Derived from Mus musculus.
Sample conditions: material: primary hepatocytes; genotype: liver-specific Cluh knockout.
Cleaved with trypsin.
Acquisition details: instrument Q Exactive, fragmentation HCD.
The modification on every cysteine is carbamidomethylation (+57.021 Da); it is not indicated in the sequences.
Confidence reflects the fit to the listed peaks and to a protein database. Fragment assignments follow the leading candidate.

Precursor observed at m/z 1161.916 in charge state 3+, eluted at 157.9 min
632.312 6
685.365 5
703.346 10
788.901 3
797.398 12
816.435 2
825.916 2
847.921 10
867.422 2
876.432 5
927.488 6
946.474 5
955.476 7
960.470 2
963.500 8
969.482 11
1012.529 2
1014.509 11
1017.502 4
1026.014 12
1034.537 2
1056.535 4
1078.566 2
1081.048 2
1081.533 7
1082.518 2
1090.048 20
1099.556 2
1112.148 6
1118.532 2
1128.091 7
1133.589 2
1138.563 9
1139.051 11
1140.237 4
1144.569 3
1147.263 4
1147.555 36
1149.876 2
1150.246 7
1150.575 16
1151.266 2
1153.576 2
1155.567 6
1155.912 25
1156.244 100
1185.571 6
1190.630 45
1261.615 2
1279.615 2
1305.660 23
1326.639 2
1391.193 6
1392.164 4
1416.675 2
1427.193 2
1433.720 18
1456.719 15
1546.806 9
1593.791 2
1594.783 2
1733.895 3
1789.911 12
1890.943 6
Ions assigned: 632.312 -> y5, 703.346 -> y6, 816.435 -> y7, 963.500 -> y8, 1133.589 -> y10, 1190.630 -> y11, 1305.660 -> y12, 1433.720 -> y13, 1546.806 -> y14, 1789.911 -> y16, 1890.943 -> y17, 1014.509 -> y18²⁺, 1099.556 -> y20²⁺, 685.365 -> b6, 927.488 -> b8, 1056.535 -> b9, 1185.571 -> b10, 1456.719 -> b13, 1593.791 -> b14, 797.398 -> b14²⁺, 847.921 -> b15²⁺, 876.432 -> b16²⁺, 969.482 -> b17²⁺, 1026.014 -> b18²⁺, 1090.048 -> b19²⁺, 1147.555 -> b20²⁺, 1391.193 -> b25²⁺, 946.474 -> y8-NH3, 1416.675 -> y13-NH3, 1326.639 -> b12-NH3, 867.422 -> b16-H2O²⁺, 960.470 -> b17-H2O²⁺, 1017.502 -> b18-NH3²⁺, 1081.048 -> b19-H2O²⁺, 1081.533 -> b19-NH3²⁺, 1138.563 -> b20-H2O²⁺, 1139.051 -> b20-NH3²⁺, 1155.912 -> precursor-H2O³⁺, 1156.244 -> precursor-NH3³⁺, 1594.783 -> b14 M+1
Candidate peptides: {"QVVSRDLEEETGLHTGWIQN(+0.98)GGLFIASNQQR": "98%"}
Elemental formula: C150H235N45O51 | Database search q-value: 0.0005 | Residues the ladder does not order: Q1-D6, L7-E8, G12-L13, G22-L23, S27-R31